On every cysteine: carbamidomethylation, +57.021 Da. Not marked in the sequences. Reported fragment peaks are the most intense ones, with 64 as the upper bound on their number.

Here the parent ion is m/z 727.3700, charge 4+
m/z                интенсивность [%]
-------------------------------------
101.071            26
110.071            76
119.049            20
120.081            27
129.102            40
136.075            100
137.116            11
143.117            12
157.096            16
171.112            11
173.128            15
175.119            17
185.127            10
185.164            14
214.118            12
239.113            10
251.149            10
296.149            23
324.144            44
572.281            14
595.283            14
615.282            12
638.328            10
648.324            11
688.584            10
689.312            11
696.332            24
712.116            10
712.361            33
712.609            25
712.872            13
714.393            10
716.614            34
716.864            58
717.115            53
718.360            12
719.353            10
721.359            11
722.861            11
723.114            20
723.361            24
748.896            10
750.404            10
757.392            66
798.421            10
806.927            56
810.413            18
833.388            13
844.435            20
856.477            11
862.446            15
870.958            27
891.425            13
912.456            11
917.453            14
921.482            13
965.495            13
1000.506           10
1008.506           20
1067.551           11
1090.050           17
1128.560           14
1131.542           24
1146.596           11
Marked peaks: {"175.119": "y1", "595.283": "y4", "696.332": "y5", "833.388": "y6", "757.392": "y12++", "806.927": "y13++", "870.958": "y14++", "921.482": "y15++", "1008.506": "y17++", "1090.050": "y18++", "1146.596": "y19++", "810.413": "y20+++", "917.453": "y23+++", "157.096": "b1", "214.118": "b2", "615.282": "b5", "891.425": "b7", "798.421": "y13-NH3++", "862.446": "y14-NH3++", "129.102": "a1", "722.861": "prec-H2O++++", "723.114": "prec-NH3++++", "239.113": "internal TH", "251.149": "internal HL", "101.071": "imm Q", "110.071": "imm H", "136.075": "imm Y", "723.361": "prec-NH3++++ iso1"}
Assignment: (carb)-LGYTHLYSSTQVSVRPLQHTQYER 0.99
Monoisotopic mass: 2905.4471 Da | Error: +1.3 ppm | Share of listed intensity explained: 52% | From protein: Dolichyl-diphosphooligosaccharide--protein glycosyltransferase 48 kDa subunit (DDOST, P39656) | Protein's organism: Homo sapiens | Neutral mass: 2905.451 Da | Stretches of unproven order: Y3-T4, S13-Q18, Q21-E23

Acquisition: The sample comes from Homo sapiens. The sample: material: cultured cells; method: SILAC triplex (light, medium, heavy), Q Exactive HCD DDA; mixed cell types: embryonic stem cells, embryonic stem cell-derived MSC, bone marrow-derived MSC; extract: nuclear protein fraction; fraction: 10. Digestion was done with trypsin. Fragmentation: HCD.